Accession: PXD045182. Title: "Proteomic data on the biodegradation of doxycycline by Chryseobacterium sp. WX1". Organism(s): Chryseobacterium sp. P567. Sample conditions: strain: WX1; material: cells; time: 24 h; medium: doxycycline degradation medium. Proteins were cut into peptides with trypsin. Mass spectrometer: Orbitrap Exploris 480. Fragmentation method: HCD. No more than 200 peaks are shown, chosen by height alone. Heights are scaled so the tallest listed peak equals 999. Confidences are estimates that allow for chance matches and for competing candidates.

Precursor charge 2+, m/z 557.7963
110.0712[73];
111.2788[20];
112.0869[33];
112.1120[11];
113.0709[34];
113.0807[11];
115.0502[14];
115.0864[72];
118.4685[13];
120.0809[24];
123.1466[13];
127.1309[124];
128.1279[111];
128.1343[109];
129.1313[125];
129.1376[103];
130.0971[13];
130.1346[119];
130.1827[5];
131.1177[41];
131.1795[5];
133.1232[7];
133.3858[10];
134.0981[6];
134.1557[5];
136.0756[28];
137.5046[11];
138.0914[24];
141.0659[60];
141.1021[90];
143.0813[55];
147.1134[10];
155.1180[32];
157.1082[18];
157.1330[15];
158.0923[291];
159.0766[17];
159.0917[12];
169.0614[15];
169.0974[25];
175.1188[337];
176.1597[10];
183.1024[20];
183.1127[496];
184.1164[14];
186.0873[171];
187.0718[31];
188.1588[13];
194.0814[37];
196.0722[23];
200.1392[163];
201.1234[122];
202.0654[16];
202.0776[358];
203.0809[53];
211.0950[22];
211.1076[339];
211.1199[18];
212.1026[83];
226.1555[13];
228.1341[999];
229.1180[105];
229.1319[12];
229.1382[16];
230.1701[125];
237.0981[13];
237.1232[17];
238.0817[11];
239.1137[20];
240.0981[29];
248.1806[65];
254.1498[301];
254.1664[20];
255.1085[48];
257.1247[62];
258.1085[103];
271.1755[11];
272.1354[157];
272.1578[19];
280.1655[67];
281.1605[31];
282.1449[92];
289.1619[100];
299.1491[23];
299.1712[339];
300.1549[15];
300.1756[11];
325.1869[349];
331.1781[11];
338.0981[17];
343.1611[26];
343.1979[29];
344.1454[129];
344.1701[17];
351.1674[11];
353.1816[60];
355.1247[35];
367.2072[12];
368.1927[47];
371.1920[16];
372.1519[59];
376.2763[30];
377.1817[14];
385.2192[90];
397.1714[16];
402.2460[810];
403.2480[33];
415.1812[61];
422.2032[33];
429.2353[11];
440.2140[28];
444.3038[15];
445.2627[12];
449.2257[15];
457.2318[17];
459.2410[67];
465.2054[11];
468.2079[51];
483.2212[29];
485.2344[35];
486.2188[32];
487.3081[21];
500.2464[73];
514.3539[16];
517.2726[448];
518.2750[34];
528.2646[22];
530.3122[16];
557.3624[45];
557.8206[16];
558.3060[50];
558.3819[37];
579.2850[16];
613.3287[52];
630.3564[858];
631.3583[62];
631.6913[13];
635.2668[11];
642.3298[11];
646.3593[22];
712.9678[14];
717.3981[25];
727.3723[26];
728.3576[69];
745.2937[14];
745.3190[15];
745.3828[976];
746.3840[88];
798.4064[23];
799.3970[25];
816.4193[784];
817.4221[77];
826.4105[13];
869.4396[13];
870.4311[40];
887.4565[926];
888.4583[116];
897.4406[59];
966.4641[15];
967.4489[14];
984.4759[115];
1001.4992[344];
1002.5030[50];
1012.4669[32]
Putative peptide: LNAADIDLNR [secure]
Modified residues: none
Monoisotopic mass: 1113.5778 Da
Precursor mass error: +0.2 ppm
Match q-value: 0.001
Measured neutral mass: 1113.578 Da
Interpreted peaks: 228.1341 [b2] | 745.3828 [y6] | 887.4565 [y8] | 630.3564 [y5] | 402.2460 [y3] | 816.4193 [y7] | 517.2726 [y4] | 1001.4992 [y9] | 299.1712 [b3] | 211.1076 [b2-NH3] | 175.1188 [y1] | 158.0923 [y1-NH3] | 186.0873 [internal-NA] | 200.1392 [a2] | 272.1354 [y2-NH3] | 344.1454 [internal-DID] | 129.1313 [reporter ion] | 127.1309 [reporter ion] | 201.1234 [internal-DI-CO] | 130.1346 [reporter ion] | 888.4583 [y8 isotope] | 984.4759 [y9-NH3] | 128.1279 [reporter ion] | 128.1343 [reporter ion] | 229.1180 [internal-DI] | 258.1085 [internal-AAD] | 129.1376 [reporter ion] | 289.1619 [y2] | 282.1449 [b3-NH3] | 385.2192 [y3-NH3] | 746.3840 [y6 isotope] | 817.4221 [y7 isotope] | 500.2464 [y4-NH3] | 115.0864 [internal-AA-CO] | 728.3576 [y6-NH3] | 631.3583 [y5 isotope] | 257.1247 [internal-NAA] | 415.1812 [internal-ADID] | 353.1816 [b4-NH3] | 372.1519 [internal-NAAD] | 143.0813 [internal-AA] | 613.3287 [y5-NH3] | 468.2079 [b5-NH3] | 1002.5030 [y9 isotope] | 870.4311 [y8-NH3] | 485.2344 [b5] | 518.2750 [y4 isotope] | 112.0869 [immonium R-NH3] | 403.2480 [y3 isotope] | 187.0718 [internal-AD] | 281.1605 [b3-H2O] | 727.3723 [y6-H2O] | 343.1611 [internal-DLN] | 799.3970 [y7-NH3] | 798.4064 [y7-H2O] | 157.1082 [y1-H2O] | 457.2318 [internal-DIDL] | 159.0766 [internal-AD-CO] | 229.1382 [b2 isotope] | 371.1920 [internal-AADI] | 300.1549 [internal-ADI] | 869.4396 [y8-H2O] | 271.1755 [a3] | 300.1756 [b3 isotope]